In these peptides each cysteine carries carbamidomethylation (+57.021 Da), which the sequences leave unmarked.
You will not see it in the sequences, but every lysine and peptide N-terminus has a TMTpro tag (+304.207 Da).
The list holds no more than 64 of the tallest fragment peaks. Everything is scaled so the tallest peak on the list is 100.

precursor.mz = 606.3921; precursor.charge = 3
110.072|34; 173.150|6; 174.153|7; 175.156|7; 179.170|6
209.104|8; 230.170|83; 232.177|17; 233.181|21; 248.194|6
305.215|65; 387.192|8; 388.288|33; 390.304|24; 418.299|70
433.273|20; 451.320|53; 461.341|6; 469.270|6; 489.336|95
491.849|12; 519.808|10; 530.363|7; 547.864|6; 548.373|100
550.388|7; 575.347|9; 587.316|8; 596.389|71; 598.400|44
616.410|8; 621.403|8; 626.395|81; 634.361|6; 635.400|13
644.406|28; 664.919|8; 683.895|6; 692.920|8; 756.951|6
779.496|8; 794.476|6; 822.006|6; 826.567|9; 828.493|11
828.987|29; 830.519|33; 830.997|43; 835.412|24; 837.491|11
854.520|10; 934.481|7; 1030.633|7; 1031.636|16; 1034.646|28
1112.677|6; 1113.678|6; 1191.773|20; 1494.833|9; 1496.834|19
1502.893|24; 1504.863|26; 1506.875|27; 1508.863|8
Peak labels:
mz,ion
110.07,imm(H)
209.10,int. AH
305.22,whole tag
390.30,a1
418.30,b1
451.32,y1
461.34,a2
489.34,b2
530.36,y2-H2O
547.86,y4^2+
548.37,y2
596.39,y5^2+
598.40,a3
626.40,b3
635.40,b6^2+
644.41,int. PNK
664.92,y6^2+
837.49,b5
1191.77,y5
Candidate: LAHPNKPK - secure
Formula: C65[13C]21H144N16[15N]6O19
Intensity explained: 53%
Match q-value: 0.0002
Protein: Jupiter microtubule associated homolog 2 (JPT2, Q9H910)
Position in protein: 105-112
Organism: Homo sapiens

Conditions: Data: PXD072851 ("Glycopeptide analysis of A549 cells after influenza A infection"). Proteolysis was carried out with trypsin. Fragmentation by HCD.